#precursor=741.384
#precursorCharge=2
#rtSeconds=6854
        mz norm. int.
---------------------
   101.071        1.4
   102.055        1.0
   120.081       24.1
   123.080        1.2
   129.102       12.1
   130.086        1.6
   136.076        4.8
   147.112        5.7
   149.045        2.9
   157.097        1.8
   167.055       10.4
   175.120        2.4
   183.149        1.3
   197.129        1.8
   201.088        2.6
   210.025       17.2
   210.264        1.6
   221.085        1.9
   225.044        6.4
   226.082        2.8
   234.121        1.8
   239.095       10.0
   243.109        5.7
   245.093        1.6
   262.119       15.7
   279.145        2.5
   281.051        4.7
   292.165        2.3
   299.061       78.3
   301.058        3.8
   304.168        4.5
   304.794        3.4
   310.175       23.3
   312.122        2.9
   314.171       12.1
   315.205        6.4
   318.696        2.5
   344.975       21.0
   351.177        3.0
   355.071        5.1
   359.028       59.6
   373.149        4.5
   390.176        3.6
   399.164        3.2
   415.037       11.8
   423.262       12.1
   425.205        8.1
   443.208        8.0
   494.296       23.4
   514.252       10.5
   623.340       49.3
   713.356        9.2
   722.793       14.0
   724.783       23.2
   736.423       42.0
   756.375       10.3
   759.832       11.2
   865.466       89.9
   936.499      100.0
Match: GVFNQAEIEALYK
Match probability: 99%
Modifications: none; Formula: C68H104N16O21; Intensity explained: 54%; Bond coverage: 10 of 12; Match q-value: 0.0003; Protein's organism: Chlamydomonas reinhardtii; Precursor neutral mass: 1480.753 Da; Residues the ladder does not order: G1-V2, N4-Q5
What each peak is: 936.499 -> y_8; 865.466 -> y_7; 623.340 -> y_5; 736.423 -> y_6; 120.081 -> imm F; 494.296 -> y_4; 310.175 -> y_2; 262.119 -> internal FN; 129.102 -> a_2; 423.262 -> y_3; 314.171 -> internal AEI; 147.112 -> y_1; 243.109 -> internal NQ; 136.076 -> imm Y; 304.168 -> b_3; 390.176 -> internal FNQ; 201.088 -> internal AE; 292.165 -> y_2-H2O; 234.121 -> internal FN-CO; 157.097 -> b_2; 130.086 -> y_1-NH3; 101.071 -> imm Q; 102.055 -> imm E

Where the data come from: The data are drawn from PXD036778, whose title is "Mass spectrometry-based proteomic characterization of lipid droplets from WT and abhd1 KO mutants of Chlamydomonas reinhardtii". The analysed material came from Chlamydomonas reinhardtii. Proteins were proteolysed with trypsin. The experiment used Q Exactive HF as its mass spectrometer.